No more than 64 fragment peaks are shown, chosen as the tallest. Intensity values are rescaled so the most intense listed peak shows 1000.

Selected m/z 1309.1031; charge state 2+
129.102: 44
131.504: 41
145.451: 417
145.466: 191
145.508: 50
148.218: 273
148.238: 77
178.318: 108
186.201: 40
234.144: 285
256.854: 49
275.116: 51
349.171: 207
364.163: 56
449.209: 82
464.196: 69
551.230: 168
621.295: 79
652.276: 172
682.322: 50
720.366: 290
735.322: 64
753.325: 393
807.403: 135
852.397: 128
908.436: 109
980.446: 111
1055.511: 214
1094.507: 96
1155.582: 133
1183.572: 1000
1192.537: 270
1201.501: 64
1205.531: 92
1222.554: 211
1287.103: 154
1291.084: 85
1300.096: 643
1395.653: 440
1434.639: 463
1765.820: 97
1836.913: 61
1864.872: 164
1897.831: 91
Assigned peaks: y2 at 234.144 | y3 at 349.171 | y4 at 464.196 | y5 at 551.230 | y6 at 652.276 | y7 at 753.325 | y8 at 852.397 | y9 at 980.446 | y10 at 1094.507 | y11 at 1222.554 | y13 at 1434.639 | y17 at 1897.831 | b3 at 449.209 | b5 at 621.295 | b6 at 720.366 | b7 at 807.403 | b8 at 908.436 | b9 at 1055.511 | b10 at 1183.572 | b12 at 1395.653 | b15 at 1765.820 | b16 at 1864.872 | b21++ at 1192.537 | y1-H2O at 129.102 | y7-H2O at 735.322 | y11-NH3 at 1205.531 | a10 at 1155.582 | parent-H2O++ at 1300.096
Possible peptides:
1. RYETAVSTFQPDQNQVTTSDDSK - 99%
Modified residues: none
Calculated mass: 2616.1940 Da
Error: -0.9 ppm
Intensity explained: 78%
Bond coverage: 17 of 22
Neutral mass: 2616.192 Da

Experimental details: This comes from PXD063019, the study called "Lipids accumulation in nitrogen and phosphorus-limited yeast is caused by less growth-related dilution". Organisms in this study: Yarrowia lipolytica and Rhodotorula toruloides. Conditions of this sample: strain: IFO0880; material: cells; method: label-free data-dependent acquisition, Orbitrap Fusion Lumos. For digestion, trypsin was used. Dissociation method: HCD.